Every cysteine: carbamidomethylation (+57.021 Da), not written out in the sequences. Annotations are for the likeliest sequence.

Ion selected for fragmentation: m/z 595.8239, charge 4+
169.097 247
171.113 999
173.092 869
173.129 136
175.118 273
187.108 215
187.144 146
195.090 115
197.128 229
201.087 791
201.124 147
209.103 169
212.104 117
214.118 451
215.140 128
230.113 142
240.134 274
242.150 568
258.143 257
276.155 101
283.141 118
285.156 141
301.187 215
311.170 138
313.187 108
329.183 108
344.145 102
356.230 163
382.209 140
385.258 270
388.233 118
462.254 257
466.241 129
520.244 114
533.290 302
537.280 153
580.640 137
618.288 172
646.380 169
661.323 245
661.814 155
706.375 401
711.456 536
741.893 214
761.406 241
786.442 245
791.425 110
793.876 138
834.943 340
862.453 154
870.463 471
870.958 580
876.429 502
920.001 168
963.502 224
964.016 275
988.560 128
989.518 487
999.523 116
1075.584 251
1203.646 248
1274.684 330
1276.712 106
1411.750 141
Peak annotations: 175.118 -> y1 +R, 385.258 -> y3 +PI, 711.456 -> y6 +PTK, 356.230 -> y6++, 988.560 -> y8 +NY, 1075.584 -> y9 +S, 1203.646 -> y10 +Q, 1274.684 -> y11 +A, 1411.750 -> y12 +H, 706.375 -> y12++, 741.893 -> y13++ +A, 791.425 -> y14++ +V, 834.943 -> y15++ +S, 870.463 -> y16++ +A, 580.640 -> y16+++, 920.001 -> y17++ +V, 963.502 -> y18++ +S, 171.113 -> b2 +AV, 242.150 -> b3 +A, 313.187 -> b4 +A, 989.518 -> b21-H2O++, 169.097 -> internal SV-H2O, 187.108 -> internal SV, 209.103 -> internal AH, 212.104 -> internal AAS-H2O, 214.118 -> internal AAA, 230.113 -> internal AAS, 240.134 -> internal ASV-H2O, 258.143 -> internal ASV, 285.156 -> internal AAAA, 329.183 -> internal AASV, 870.958 -> y16++ isotope
Hits:
#1 AVAAAASVASVAHAQSNYPTKPIR: very high
Mods: none | Formula: C104H170N32O32 | Theoretical neutral mass: 2379.2659 Da | Mass error: +0.3 ppm | Explained intensity: 57% | Cleavages seen: 17 of 23 | Observed mass: 2379.266 Da | Stretches of unproven order: A1-V2, N17-Y18, P19-K21, P22-I23

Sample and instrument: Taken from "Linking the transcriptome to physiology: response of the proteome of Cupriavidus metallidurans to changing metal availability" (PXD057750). Species of origin: Cupriavidus metallidurans CH34. Recorded for this sample: medium: Tris-buffered mineral salt medium with sodium gluconate. Protease: trypsin. These are HCD spectra acquired on Orbitrap Exploris 480.